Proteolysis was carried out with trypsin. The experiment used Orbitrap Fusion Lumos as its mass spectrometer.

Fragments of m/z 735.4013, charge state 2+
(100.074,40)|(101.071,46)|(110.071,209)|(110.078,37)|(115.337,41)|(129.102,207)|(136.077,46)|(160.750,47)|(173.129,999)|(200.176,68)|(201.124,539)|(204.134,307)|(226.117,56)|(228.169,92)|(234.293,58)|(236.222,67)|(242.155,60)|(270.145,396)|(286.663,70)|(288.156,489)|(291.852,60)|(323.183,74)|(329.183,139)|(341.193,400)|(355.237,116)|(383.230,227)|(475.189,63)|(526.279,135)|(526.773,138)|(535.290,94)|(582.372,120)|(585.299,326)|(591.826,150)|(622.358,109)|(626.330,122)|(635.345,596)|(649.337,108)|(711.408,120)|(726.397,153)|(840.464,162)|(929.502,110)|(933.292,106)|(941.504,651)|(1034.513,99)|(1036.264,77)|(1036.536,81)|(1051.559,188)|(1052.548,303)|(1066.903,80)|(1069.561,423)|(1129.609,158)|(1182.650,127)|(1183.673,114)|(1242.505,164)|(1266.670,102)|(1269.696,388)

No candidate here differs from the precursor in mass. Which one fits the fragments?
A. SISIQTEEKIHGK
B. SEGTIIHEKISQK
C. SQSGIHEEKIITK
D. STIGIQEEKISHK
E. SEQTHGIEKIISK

Select A (SISIQTEEKIHGK). Matching the b and y ions to the spectrum gives 15 for A, 0 for B, 0 for C, 0 for D and 0 for E.

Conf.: high, 99%
Explained peaks:
mz,ion
101.07,Imm-Q
110.07,Imm-H
129.10,y1-H2O
173.13,a2
201.12,b2
204.13,y2
270.15,b3-H2O
288.16,b3
323.18,y3-H2O
329.18,internal-SIQ
341.19,y3
383.23,b4-H2O
526.28,y9-H2O^2+
526.77,y9-NH3^2+
535.29,y9^2+
582.37,y5
591.83,y10^2+
626.33,y11-H2O^2+
635.35,y11^2+
711.41,y6
726.40,precursor-H2O^2+
840.46,y7
941.50,y8
1051.56,y9-H2O
1052.55,y9-NH3
1069.56,y9
1129.61,b10
1182.65,y10
1266.67,b11